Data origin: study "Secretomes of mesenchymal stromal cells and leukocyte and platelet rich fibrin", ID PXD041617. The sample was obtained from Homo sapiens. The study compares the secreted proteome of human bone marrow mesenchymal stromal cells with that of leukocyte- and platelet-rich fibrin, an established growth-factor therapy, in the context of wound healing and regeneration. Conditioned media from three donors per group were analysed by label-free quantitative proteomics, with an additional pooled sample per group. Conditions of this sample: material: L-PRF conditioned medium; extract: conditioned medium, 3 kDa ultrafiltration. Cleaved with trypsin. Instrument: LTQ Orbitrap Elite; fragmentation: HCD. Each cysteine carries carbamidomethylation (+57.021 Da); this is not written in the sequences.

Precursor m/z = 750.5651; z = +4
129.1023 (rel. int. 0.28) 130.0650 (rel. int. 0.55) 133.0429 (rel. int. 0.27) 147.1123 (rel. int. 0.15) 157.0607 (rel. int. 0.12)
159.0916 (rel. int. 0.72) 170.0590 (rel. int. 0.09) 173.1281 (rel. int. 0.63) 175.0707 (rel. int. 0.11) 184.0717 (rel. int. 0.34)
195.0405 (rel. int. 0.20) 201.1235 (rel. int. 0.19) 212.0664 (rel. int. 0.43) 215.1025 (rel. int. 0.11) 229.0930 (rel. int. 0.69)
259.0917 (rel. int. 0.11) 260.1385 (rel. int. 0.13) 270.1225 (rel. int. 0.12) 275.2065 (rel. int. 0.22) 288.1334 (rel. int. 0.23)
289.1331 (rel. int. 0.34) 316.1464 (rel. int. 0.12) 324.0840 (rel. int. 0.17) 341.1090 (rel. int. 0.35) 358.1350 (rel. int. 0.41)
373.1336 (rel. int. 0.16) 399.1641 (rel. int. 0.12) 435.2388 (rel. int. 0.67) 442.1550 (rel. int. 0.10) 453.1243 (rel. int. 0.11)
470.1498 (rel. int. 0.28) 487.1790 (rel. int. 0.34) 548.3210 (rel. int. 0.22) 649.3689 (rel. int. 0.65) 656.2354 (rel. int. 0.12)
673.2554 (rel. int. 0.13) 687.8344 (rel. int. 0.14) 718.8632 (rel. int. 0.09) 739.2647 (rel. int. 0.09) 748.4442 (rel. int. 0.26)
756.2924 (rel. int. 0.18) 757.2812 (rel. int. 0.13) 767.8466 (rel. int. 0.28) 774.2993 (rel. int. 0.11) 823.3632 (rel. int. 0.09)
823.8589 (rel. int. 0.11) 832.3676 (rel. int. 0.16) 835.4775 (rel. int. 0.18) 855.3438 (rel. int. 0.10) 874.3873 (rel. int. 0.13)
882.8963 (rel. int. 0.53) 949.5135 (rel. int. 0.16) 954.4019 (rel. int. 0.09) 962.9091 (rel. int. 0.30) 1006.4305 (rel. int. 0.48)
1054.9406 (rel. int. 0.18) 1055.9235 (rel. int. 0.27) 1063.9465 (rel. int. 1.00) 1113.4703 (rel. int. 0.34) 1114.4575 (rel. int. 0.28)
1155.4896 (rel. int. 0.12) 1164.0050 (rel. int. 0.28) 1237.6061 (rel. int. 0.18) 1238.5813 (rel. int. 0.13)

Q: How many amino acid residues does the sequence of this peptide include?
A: The peptide is 24 residues long.

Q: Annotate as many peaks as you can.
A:
mz,ion
147.1123,y1
275.2065,y2
435.2388,y3
548.3210,y4
649.3689,y5
748.4442,y6
835.4775,y7
949.5135,y8
1237.6061,y10
687.8344,y11^2
767.8466,y12^2
832.3676,y13^2
882.8963,y14^2
962.9091,y15^2
1006.4305,y16^2
1063.9465,y17^2
1113.4703,y18^2
1164.0050,y19^2
229.0930,b2
358.1350,b3
487.1790,b4
673.2554,b5
774.2993,b6
129.1023,y1-H2O
823.3632,y13-H2O^2
823.8589,y13-NH3^2
874.3873,y14-NH3^2
954.4019,y15-NH3^2
1054.9406,y17-H2O^2
1155.4896,y19-NH3^2
212.0664,b2-NH3
341.1090,b3-NH3
470.1498,b4-NH3
656.2354,b5-NH3
756.2924,b6-H2O
757.2812,b6-NH3
173.1281,int TV-CO
201.1235,int TV
215.1025,int VD
259.0917,int EE
260.1385,int WT-CO
270.1225,int WT-H2O
288.1334,int WT
289.1331,int CK
373.1336,int NEE
133.0429,imm. C(cam)
159.0916,imm. W

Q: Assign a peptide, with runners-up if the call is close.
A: NNEEWTVDSCTECHCQNSVTICKK 99%

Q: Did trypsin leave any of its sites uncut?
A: 1 missed, following K23.